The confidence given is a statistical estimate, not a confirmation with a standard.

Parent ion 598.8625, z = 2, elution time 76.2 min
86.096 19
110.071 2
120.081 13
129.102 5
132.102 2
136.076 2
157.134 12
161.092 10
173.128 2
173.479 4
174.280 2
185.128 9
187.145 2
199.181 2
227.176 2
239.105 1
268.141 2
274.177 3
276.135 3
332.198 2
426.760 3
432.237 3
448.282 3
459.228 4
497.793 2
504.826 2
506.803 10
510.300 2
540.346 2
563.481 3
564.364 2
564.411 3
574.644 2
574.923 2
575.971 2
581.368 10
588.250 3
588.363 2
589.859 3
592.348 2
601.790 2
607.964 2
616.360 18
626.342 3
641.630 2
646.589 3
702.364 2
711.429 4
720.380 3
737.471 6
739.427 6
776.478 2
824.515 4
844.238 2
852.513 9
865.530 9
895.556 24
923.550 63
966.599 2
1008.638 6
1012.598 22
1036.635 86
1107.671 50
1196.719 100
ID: ALFQRPPLIAA 99%
PTMs: none
Elemental formula: C57H93N15O13
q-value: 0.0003
Precursor neutral mass: 1195.710 Da
Stretches of unproven order: A1-L2, P6-L8
Marked peaks: 86.10 is L/I immonium | 120.08 is F immonium | 157.13 is a2 | 161.09 is y2 | 185.13 is b2 | 199.18 is LI-28 internal | 227.18 is LI internal | 274.18 is y3 | 276.14 is FQ internal | 332.20 is b3 | 432.24 is FQR internal | 506.80 is y9^2 | 581.37 is y6 | 588.36 is a5 | 589.86 is parent-18^2 | 616.36 is b5 | 737.47 is y7 | 865.53 is y8 | 895.56 is a8 | 923.55 is b8 | 1008.64 is a9 | 1012.60 is y9 | 1036.64 is b9 | 1107.67 is b10 | 1196.72 is parent

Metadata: The sample derives from Homo sapiens. Sample conditions: run type: fraction series; strain: SK-N-MC expressing HLA-A*02:01; material: cells; health: Ewing sarcoma; treatment: untreated; extract: HLA class I peptides (bb7.2 immunoprecipitation); fraction: 7. No protease digestion was performed before the peptides were measured. Run on Orbitrap Fusion.